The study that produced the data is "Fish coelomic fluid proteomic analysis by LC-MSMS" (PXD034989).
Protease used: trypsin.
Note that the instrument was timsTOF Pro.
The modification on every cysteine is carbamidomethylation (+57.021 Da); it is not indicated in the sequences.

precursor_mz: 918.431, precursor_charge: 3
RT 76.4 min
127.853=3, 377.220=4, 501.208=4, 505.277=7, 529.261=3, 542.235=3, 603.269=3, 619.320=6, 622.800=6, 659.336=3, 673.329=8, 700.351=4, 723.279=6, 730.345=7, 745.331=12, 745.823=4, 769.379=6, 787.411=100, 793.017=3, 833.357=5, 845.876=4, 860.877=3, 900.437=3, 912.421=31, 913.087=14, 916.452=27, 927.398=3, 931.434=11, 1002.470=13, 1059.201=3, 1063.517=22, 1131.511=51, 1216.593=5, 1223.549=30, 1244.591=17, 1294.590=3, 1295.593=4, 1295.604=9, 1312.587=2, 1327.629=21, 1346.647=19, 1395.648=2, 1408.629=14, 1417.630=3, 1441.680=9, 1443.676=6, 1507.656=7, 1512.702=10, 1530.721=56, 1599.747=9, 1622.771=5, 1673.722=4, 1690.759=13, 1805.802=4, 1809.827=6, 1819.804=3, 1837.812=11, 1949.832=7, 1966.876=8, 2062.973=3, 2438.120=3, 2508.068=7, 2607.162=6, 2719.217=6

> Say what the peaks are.
y3+ 377.22 | b4+ 501.21 | y4+ 505.28 | internal-PANQM 542.24 | y10-H2O++ 603.27 | y5+ 619.32 | b11++ 622.80 | b12++ 673.33 | b13++ 730.35 | b6+ 745.33 | y7+ 787.41 | b15++ 845.88 | precursor-H2O+++ 912.42 | y8+ 916.45 | b8+ 931.43 | b9+ 1002.47 | y9+ 1063.52 | b10+ 1131.51 | a11+ 1216.59 | y10+ 1223.55 | b11+ 1244.59 | y11+ 1294.59 | y11+ 13C 1295.59 | b12-H2O+ 1327.63 | y12+ 1408.63 | b13-H2O+ 1441.68 | b14-H2O+ 1512.70 | b14+ 1530.72 | y14+ 1622.77 | b15-NH3+ 1673.72 | b15+ 1690.76 | y16-NH3+ 1805.80 | a16+ 1809.83 | b16-H2O+ 1819.80 | b16+ 1837.81 | b17-NH3+ 1949.83 | b17+ 1966.88 | b22+ 2508.07 | b23+ 2607.16

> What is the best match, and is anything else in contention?
AYHEMLSVAEITNACFEPANQMVK
Probability correct: 0.99